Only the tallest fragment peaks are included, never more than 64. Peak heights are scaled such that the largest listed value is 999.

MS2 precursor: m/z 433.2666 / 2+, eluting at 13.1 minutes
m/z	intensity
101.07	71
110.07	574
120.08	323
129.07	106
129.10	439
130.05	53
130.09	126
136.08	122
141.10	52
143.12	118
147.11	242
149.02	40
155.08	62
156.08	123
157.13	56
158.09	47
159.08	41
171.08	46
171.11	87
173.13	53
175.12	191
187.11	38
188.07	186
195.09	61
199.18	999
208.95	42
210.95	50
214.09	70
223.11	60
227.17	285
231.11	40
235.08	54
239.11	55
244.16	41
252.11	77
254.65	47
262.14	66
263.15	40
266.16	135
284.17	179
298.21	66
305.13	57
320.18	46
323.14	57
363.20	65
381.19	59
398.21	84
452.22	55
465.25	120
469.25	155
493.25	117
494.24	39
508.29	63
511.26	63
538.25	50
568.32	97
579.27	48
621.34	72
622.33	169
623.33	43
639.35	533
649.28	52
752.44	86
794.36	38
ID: IIAVANHK (very high)
Mods: none
Formula: C39H68N12O10
Calculated monoisotopic mass: 864.5181 Da
Order not shown by the fragments: none
Assignments:
| m/z | ion |
|---|---|
| 110.07 | Imm-H |
| 129.10 | y1-H2O |
| 130.09 | y1-NH3 |
| 143.12 | AV-CO internal |
| 147.11 | y1 |
| 171.11 | AV internal |
| 199.18 | a2 |
| 227.17 | b2 |
| 252.11 | NH internal |
| 266.16 | y2-H2O |
| 284.17 | y2 |
| 298.21 | b3 |
| 320.18 | y6++ |
| 323.14 | ANH internal |
| 381.19 | y3-NH3 |
| 398.21 | y3 |
| 452.22 | y4-NH3 |
| 469.25 | y4 |
| 568.32 | y5 |
| 622.33 | y6-NH3 |
| 639.35 | y6 |
| 752.44 | y7 |

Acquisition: The digestion used trypsin. The measurements used Q Exactive as the mass spectrometer and HCD for fragmentation.